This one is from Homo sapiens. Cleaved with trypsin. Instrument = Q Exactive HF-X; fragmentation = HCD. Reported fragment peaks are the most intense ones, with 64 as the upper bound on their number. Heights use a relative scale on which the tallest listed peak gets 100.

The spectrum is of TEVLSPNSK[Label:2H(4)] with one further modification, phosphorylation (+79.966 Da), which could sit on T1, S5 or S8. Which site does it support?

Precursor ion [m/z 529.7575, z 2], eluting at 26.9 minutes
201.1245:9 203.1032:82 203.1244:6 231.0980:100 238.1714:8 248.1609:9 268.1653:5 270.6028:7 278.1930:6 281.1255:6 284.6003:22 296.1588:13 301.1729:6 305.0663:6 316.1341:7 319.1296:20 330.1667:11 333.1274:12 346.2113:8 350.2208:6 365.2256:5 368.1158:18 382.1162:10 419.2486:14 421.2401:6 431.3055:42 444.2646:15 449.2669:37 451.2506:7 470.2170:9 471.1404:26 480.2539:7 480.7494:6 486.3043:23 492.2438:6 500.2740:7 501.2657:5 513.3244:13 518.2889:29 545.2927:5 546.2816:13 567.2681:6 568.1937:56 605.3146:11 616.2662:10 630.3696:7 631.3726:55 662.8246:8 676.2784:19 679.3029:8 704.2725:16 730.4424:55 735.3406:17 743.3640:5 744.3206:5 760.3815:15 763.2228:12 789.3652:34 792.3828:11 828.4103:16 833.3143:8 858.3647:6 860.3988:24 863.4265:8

The ion evidence from y2+ at 238.1714 and y4+ at 449.2669 matches a modified S5 and not a modification on S8. Modification at S5 explains b2+ at 231.0980, b3+ at 330.1667 and y5+ at 616.2662; modification at T1 does not. The location is S5: TEVLS[Phospho]PNSK[Label:2H(4)].

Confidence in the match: 99%
What each peak is: {"238.1714": "y2+", "449.2669": "y4+", "616.2662": "y5+", "231.0980": "b2+", "330.1667": "b3+", "518.2889": "y5-H3PO4+", "631.3726": "y6-H3PO4+", "730.4424": "y7-H3PO4+", "203.1032": "a2+"}